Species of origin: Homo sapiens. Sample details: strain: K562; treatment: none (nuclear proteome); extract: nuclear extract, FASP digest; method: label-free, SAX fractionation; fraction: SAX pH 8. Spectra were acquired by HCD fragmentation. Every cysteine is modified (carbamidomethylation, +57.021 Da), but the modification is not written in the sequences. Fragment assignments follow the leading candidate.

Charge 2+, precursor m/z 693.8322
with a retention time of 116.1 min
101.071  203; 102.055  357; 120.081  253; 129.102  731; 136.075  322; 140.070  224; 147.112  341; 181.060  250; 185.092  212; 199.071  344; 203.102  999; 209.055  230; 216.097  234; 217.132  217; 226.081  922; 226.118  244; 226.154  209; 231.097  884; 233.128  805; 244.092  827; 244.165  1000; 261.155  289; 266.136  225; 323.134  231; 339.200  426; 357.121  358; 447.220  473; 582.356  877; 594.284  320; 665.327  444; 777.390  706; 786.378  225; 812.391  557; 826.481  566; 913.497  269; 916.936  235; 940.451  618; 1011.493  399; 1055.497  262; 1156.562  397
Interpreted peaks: {"147.112": "y1 +K", "261.155": "y2 +N", "447.220": "y4 +GE", "594.284": "y5 +F", "665.327": "y6 +A", "812.391": "y7 +F", "1156.562": "y11", "231.097": "b2 +TE", "940.451": "b9", "129.102": "y1-H2O", "203.102": "a2", "102.055": "imm E", "120.081": "imm F"}
Interpretation: TETGSVFAFGENK
Confidence: 0.99
Backbone bonds with an ion: 7 of 12
Protein: Protein RCC2 (RCC2, Q9P258)
Position in protein: 218-230
Observed mass: 1385.650 Da